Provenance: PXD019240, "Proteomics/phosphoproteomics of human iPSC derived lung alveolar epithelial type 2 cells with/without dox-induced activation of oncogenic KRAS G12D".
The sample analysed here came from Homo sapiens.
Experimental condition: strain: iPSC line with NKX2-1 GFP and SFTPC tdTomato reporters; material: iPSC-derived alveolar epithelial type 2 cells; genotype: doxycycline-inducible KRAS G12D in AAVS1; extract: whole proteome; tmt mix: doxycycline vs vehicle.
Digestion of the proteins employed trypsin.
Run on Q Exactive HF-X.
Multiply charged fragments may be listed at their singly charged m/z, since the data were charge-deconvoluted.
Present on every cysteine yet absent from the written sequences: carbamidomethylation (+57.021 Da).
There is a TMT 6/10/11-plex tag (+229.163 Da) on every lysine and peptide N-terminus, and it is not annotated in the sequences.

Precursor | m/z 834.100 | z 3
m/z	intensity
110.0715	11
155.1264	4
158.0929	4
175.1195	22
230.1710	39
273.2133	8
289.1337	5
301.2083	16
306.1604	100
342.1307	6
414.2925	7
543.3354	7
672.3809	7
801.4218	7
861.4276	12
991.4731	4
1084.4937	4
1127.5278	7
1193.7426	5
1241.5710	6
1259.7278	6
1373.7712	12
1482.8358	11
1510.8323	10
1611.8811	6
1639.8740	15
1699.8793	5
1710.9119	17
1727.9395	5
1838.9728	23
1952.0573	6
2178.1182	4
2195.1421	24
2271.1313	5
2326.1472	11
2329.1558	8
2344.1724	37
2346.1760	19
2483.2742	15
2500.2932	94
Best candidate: ALEEETKNHEAQIQDMR
Certainty: 99%
Next best: none in contention
Modified residues: only the fixed ones
Molecular formula: C99[13C]8H176N28[15N]2O36S
Calculated mass: 2499.2793 Da
Matched intensity: 80%
Bond coverage: 14 of 16
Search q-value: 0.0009
Stretches of unproven order: T6-K7, Q14-D15
Ion assignments:
m/z 175.1195: y1
m/z 306.1604: y2
m/z 861.4276: y7
m/z 1127.5278: y9
m/z 1241.5710: y10
m/z 1699.8793: y12
m/z 301.2083: b1
m/z 414.2925: b2
m/z 543.3354: b3
m/z 672.3809: b4
m/z 801.4218: b5
m/z 1259.7278: b7
m/z 1373.7712: b8
m/z 1510.8323: b9
m/z 1639.8740: b10
m/z 1710.9119: b11
m/z 1838.9728: b12
m/z 1952.0573: b13
m/z 2195.1421: b15
m/z 158.0929: y1-NH3
m/z 289.1337: y2-NH3
m/z 2178.1182: b15-NH3
m/z 273.2133: a1
m/z 1482.8358: a9
m/z 1611.8811: a10
m/z 2500.2932: p
m/z 110.0715: imm H
m/z 230.1710: intact tag